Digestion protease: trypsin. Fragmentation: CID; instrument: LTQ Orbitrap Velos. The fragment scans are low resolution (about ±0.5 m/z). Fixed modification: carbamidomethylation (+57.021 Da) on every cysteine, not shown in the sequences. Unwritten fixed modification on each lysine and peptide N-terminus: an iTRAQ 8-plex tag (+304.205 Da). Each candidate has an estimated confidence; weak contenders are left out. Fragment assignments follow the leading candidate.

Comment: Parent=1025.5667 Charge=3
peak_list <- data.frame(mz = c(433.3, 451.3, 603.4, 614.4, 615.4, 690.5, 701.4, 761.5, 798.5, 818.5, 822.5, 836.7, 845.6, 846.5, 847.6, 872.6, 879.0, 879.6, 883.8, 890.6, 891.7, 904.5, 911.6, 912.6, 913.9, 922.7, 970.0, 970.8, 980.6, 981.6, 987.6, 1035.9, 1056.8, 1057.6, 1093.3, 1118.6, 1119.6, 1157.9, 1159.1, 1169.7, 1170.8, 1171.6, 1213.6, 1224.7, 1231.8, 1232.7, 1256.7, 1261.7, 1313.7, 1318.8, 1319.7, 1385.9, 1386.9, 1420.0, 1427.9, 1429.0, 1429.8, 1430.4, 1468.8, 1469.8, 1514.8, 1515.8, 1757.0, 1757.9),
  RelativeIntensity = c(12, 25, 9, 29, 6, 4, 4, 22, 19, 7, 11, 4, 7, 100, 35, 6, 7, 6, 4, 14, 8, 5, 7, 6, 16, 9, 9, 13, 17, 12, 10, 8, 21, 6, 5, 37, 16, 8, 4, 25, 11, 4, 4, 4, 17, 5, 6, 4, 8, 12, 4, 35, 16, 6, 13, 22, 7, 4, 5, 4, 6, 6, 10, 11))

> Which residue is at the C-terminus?
Residue: lysine (K).

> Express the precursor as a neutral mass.
Subtract 1.00728 from the m/z and multiply the result by 3: 3073.678 Da.

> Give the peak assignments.
y1 +K (451.3), y2 +Y (614.4), y3 +F (761.5), y4 +E (890.6), y6 +LD (1118.6), y7 +L (1231.8), y8 +S (1318.8), y11^2 +EEL (845.6), b1 +Q (433.3), b3 +GL (603.4), b4 +S (690.5), b6 +GV (846.5), b8 +PI (1056.8), b9 +L (1169.7), b10 +S (1256.7), b11 +E (1385.9), b12 +E (1514.8), b13^2 +E (822.5), b14 +L (1757.0), b14^2 (879.0), b15^2 +S (922.7), b17^2 +LL (1035.9), b18^2 +D (1093.3), b19^2 +E (1157.9), y4-H2O (872.6), y5-H2O (987.6), y11-H2O^2 (836.7), b16-H2O^2 (970.0), a6 (818.5), y2 13C (615.4), b6 13C (847.6), y4 13C (891.7), y6 13C (1119.6), b9 13C (1170.8), y7 13C (1232.7), y8 13C (1319.7), b11 13C (1386.9), b12 13C (1515.8), b14 13C (1757.9)

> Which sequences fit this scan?
QGLSGVPILSEEELSLLDEFYK (prob. 0.99)

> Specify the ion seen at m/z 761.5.
You are looking at y3 at m/z 761.5, which corresponds to the last 3 residues (FYK), charge 1+.

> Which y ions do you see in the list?
y1, y2, y3, y4, y6, y7, y8 and y11.